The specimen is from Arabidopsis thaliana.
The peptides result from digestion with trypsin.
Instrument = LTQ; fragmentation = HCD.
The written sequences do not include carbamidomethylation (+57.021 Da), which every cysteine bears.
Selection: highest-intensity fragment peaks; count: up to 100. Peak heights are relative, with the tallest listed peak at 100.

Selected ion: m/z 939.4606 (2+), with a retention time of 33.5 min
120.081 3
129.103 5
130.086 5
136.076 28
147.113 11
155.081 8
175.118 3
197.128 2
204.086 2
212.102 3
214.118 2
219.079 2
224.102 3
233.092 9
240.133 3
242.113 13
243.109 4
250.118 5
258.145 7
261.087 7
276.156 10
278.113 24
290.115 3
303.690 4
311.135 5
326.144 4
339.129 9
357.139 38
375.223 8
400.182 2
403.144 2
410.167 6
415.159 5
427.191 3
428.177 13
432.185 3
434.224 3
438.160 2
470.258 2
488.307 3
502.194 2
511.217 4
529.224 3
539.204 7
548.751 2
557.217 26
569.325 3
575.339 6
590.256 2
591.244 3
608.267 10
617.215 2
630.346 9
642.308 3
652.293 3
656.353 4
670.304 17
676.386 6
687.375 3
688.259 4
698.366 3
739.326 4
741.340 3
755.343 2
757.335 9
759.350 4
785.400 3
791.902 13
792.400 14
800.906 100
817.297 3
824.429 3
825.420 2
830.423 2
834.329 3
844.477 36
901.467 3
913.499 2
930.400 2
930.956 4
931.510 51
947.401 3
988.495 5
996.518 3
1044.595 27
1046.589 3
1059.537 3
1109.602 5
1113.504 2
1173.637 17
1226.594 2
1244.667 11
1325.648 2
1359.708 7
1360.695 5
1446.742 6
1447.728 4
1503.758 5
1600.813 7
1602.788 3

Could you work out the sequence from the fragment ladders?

The precursor's neutral mass is 1876.907 Da, given m/z 939.4606 and charge 2+.

y series, read from the C-terminus, starting from water plus a proton (19.018):
y1 147.113: +128.095 = K
y2 276.156: +129.043 = E
y3 375.223: +99.067 = V
y4 488.307: +113.084 = L/I
y5 575.339: +87.032 = S
y6 676.386: +101.047 = T
y8 844.477: +168.091 = a gap that could be A + P
y9 931.510: +87.033 = S
y10 1044.595: +113.085 = L/I
y11 1173.637: +129.042 = E
y12 1244.667: +71.030 = A
y13 1359.708: +115.041 = D
y14 1446.742: +87.034 = S
y15 1503.758: +57.016 = G
y16 1600.813: +97.055 = P
Intact peptide (MH+) less the final y ion: 277.10 = a gap that could be N + Y

Start at 1.007 (a proton) and follow the b series from the N-terminus:
b2 278.113: +277.106 = a gap that could be N + Y
b4 432.185: +154.072 = a gap that could be G + P
b ion 834.329: +402.144 = a gap that this step does not resolve
b ion 947.401: +113.072 = L/I

That gives {277.106}PGSDAELS{168.091}TSLVEK; these steps do not settle the rest. Each L may be isoleucine.

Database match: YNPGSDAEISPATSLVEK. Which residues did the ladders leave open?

The gap of 277.106 is YN, calculated 277.106.
The gap of 168.091 is PA, calculated 168.090.
Whole peptide: calculated 1876.905 Da, measured 1876.907.

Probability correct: 99%
Peak identities: 129.103 -> y1-H2O, 130.086 -> y1-NH3, 136.076 -> immonium Y, 147.113 -> y1, 155.081 -> internal PG, 212.102 -> internal NP, 224.102 -> internal PGS-H2O, 242.113 -> internal PGS, 250.118 -> a2, 258.145 -> y2-H2O, 261.087 -> b2-NH3, 276.156 -> y2, 278.113 -> b2, 357.139 -> internal PGSD, 375.223 -> y3, 403.144 -> internal SDAE, 415.159 -> b4-NH3, 428.177 -> internal PGSDA, 432.185 -> b4, 470.258 -> internal PATSL, 488.307 -> y4, 502.194 -> b5-NH3, 557.217 -> internal PGSDAE, 569.325 -> internal PATSLV, 575.339 -> y5, 617.215 -> b6-NH3, 676.386 -> y6, 688.259 -> b7-NH3, 791.902 -> y16-H2O(2+), 792.400 -> y16-NH3(2+), 800.906 -> y16(2+), 817.297 -> b8-NH3, 834.329 -> b8, 844.477 -> y8, 913.499 -> y9-H2O, 930.956 -> p-NH3(2+), 931.510 -> y9, 947.401 -> b9, 1044.595 -> y10, 1173.637 -> y11, 1244.667 -> y12, 1359.708 -> y13, 1446.742 -> y14, 1503.758 -> y15, 1600.813 -> y16